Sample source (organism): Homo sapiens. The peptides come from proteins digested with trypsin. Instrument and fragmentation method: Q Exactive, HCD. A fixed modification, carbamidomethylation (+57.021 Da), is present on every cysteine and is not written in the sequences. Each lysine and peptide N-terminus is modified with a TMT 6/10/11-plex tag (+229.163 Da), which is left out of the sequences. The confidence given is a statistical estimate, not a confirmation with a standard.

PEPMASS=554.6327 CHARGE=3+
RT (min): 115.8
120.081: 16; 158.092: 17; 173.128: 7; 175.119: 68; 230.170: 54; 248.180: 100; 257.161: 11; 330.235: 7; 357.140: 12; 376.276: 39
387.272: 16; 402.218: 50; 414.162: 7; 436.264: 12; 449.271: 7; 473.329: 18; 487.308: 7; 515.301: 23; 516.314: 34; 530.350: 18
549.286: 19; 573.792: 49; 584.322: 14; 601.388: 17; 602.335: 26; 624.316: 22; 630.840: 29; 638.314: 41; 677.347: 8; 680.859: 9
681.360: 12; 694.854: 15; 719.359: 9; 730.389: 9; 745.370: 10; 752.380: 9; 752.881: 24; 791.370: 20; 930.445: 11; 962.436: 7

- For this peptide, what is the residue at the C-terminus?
  R, arginine.

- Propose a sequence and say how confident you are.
  1. GDLSLRCDELVR, 99%

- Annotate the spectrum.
  - 158.092: y1-NH3
- 175.119: y1
- 230.170: intact tag
- 257.161: y2-NH3
- 387.272: y3
- 402.218: b2
- 436.264: b6²⁺
- 487.308: a3
- 515.301: b3
- 516.314: y4
- 573.792: b8²⁺
- 584.322: b4-H2O
- 602.335: b4
- 630.840: y10²⁺
- 638.314: b9²⁺
- 694.854: b10²⁺
- 791.370: y6
- 930.445: y7-NH3

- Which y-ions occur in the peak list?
  y1, y3, y4, y6 and y10.